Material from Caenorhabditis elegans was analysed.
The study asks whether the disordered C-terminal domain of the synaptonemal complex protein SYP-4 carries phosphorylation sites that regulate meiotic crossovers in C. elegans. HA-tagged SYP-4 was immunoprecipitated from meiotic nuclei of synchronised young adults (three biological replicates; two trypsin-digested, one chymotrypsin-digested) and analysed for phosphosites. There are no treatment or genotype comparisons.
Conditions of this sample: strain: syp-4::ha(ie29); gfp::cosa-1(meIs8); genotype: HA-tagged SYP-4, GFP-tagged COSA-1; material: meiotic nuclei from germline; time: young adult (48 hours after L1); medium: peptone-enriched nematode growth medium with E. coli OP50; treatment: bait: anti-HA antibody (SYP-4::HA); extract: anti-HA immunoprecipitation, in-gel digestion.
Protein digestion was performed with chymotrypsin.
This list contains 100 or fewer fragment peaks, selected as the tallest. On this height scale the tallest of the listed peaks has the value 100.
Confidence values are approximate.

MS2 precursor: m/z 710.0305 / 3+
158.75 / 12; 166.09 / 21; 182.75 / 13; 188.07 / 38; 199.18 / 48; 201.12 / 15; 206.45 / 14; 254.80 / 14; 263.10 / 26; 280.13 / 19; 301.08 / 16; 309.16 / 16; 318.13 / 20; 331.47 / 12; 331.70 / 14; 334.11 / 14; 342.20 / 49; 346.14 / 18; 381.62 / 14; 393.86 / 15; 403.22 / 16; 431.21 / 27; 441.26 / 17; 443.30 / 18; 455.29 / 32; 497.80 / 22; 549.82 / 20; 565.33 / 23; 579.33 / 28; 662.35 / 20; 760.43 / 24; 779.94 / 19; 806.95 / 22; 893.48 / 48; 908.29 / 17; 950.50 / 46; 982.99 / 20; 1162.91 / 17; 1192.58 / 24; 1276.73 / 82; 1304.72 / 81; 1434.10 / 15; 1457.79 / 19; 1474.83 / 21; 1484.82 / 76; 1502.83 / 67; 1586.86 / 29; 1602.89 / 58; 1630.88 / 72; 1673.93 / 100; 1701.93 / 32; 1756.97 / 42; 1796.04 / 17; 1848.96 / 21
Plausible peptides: {"RGNLANVIRYFPTQAM(ox)NF": "firm, 99%"}
Mods: oxidation on M16; Chemical formula: C95H146N28O26S; Monoisotopic mass: 2127.0684 Da; Error: +0.6 ppm; Explained intensity: 48%; Measured neutral mass: 2127.070 Da; Order not shown by the fragments: R1-L4, A5-R9, P12-T13
Ion assignments: y1 166.09, y2 280.13, b4 441.26, b9++ 497.80, b10++ 579.33, b11 1304.72, b13 1502.83, b14 1630.88, b15 1701.93, b16 1848.96, y2-NH3 263.10, b13-H2O 1484.82, b14-H2O++ 806.95, a11 1276.73, a13 1474.83, a14 1602.89, a15 1673.93